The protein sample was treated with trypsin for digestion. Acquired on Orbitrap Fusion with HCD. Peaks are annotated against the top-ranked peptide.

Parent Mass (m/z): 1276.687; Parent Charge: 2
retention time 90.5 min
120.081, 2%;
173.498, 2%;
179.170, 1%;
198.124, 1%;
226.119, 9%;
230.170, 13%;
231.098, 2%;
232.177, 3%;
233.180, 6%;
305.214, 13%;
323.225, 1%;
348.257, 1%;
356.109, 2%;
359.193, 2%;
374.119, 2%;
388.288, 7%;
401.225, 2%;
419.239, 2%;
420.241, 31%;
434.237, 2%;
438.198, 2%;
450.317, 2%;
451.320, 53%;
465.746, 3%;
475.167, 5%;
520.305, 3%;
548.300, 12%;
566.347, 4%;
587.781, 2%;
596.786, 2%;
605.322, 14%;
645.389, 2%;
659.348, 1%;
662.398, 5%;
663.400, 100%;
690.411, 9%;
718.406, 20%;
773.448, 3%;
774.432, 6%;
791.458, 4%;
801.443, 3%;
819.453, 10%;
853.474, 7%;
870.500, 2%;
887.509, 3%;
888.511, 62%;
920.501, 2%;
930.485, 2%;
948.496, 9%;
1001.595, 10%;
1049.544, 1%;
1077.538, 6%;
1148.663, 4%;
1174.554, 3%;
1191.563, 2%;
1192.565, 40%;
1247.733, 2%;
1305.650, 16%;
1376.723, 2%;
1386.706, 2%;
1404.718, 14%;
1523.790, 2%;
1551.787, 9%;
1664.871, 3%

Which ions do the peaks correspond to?
451.320  y1 +K(tmtpro)
566.347  y2 +D
663.400  y3 +P
791.458  y4 +Q
888.511  y5 +P
1001.595  y6 +L
1148.663  y7 +F
1247.733  y8 +V
420.241  b1 +(tmtpro)-D
548.300  b2 +Q
605.322  b3 +G
718.406  b4 +L
819.453  b5 +T
948.496  b6 +E
1077.538  b7 +E
1192.565  b8 +D
1305.650  b9 +I
1404.718  b10 +V
1551.787  b11 +F
1664.871  b12 +L
645.389  y3-H2O
773.448  y4-H2O
774.432  y4-NH3
870.500  y5-H2O
801.443  b5-H2O
930.485  b6-H2O
1174.554  b8-H2O
1386.706  b10-H2O
520.305  a2
690.411  a4
920.501  a6
1049.544  a7
1376.723  a10
1523.790  a11
198.124  internal PQ-CO
226.119  internal PQ
231.098  internal TE
356.109  internal EED-H2O
374.119  internal EED
438.198  internal PQPD
475.167  internal TEED
120.081  Imm-F
305.214  tag ion

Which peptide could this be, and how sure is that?
(tmtpro)-DQGLTEEDIVFLPQPDK(tmtpro) (confident)

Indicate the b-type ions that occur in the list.
b1, b2, b3, b4, b5, b6, b7, b8, b9, b10, b11 and b12.